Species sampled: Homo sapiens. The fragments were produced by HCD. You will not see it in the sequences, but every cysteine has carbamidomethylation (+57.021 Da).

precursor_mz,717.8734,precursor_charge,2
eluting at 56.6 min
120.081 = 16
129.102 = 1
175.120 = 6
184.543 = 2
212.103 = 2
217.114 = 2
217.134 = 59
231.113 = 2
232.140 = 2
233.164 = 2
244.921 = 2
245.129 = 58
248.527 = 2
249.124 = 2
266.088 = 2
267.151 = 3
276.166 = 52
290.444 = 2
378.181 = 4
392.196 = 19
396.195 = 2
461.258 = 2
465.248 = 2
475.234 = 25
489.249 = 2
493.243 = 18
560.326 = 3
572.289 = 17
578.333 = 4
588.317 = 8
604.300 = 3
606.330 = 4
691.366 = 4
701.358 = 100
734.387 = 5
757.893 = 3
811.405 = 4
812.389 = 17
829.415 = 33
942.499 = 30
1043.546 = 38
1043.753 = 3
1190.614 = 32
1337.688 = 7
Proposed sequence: PFFTLQPNVDTR
Reliability: 0.99
Modifications: none | Molecular formula: C66H99N17O19 | Theoretical neutral mass: 1433.7303 Da | Precursor mass error: +1.3 ppm | Intensity explained: 91% | Protein match: Vacuolar protein-sorting-associated protein 25 (VPS25, Q9BRG1) | Protein positions: 15-26 | Species: Homo sapiens | Observed mass: 1433.732 Da | Order not shown by the fragments: N8-D10
Fragment ions:
120.081 → immonium F
175.120 → y1
212.103 → internal-PN
217.134 → a2
231.113 → internal-FT-H2O
245.129 → b2
249.124 → internal-FT
276.166 → y2
378.181 → internal-FFT-H2O
392.196 → b3
396.195 → internal-FFT
465.248 → a4
475.234 → b4-H2O
493.243 → b4
578.333 → a5
588.317 → b5-H2O
604.300 → y5
606.330 → b5
701.358 → y6
734.387 → b6
811.405 → y7-H2O
812.389 → y7-NH3
829.415 → y7
942.499 → y8
1043.546 → y9
1190.614 → y10
1337.688 → y11